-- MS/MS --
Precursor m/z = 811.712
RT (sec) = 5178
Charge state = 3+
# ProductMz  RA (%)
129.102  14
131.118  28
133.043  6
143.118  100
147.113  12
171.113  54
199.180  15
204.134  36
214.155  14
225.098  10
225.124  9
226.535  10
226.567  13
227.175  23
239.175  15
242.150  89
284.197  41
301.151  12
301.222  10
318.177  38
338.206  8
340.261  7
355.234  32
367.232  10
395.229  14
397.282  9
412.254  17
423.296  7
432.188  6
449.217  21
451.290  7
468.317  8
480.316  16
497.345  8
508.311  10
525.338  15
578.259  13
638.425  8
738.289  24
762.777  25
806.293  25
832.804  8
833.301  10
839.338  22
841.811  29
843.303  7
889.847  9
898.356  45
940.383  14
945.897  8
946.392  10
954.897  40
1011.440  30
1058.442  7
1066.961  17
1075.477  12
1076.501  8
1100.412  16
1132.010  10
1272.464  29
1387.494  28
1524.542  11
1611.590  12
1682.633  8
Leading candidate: GILQLLLASHDGDC[Carbamidomethyl]TTC[Carbamidomethyl]EMNGK, 99%
Chemical formula: C99H165N29O36S3
Monoisotopic mass: 2432.1134 Da
Matched intensity: 87%
Organism: Fervidobacterium pennivorans
Order not fixed by the main ion series: G1-I2, G12-D13
Fragment ions:
y(1)-H2O: 129.102
imm(C(cam)): 133.043
a(2): 143.118
y(1): 147.113
b(2): 171.113
int. IL-CO: 199.180
y(2): 204.134
int. LQ-CO: 214.155
int. SH: 225.098
int. IL: 227.175
int. LQ: 242.150
b(3): 284.197
y(3)-NH3: 301.151
y(3): 318.177
int. LLL: 340.261
int. ILQ: 355.234
b(4)-NH3: 395.229
b(4): 412.254
y(4)-NH3: 432.188
y(4): 449.217
int. ILQL: 468.317
a(5): 497.345
b(5)-NH3: 508.311
b(5): 525.338
y(5): 578.259
b(6): 638.425
y(6): 738.289
y(13)++: 762.777
y(14)++: 806.293
y(15)-H2O++: 832.804
y(15)-NH3++: 833.301
y(7): 839.338
y(15)++: 841.811
y(16)-NH3++: 889.847
y(16)++: 898.356
y(8): 940.383
y(17)-H2O++: 945.897
y(17)-NH3++: 946.392
y(17)++: 954.897
y(18)++: 1011.440
y(19)-NH3++: 1066.961
y(19)++: 1075.477
y(9): 1100.412
y(20)++: 1132.010
y(11): 1272.464
y(12): 1387.494
y(13): 1524.542
y(14): 1611.590
y(15): 1682.633

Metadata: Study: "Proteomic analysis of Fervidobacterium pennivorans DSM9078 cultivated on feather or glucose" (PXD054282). Derived from Fervidobacterium pennivorans DSM 9078. Recorded for this sample: strain: DSM 9078; genome: CP003260. For digestion, trypsin was used. The mass spectrometer was Orbitrap Exploris 480.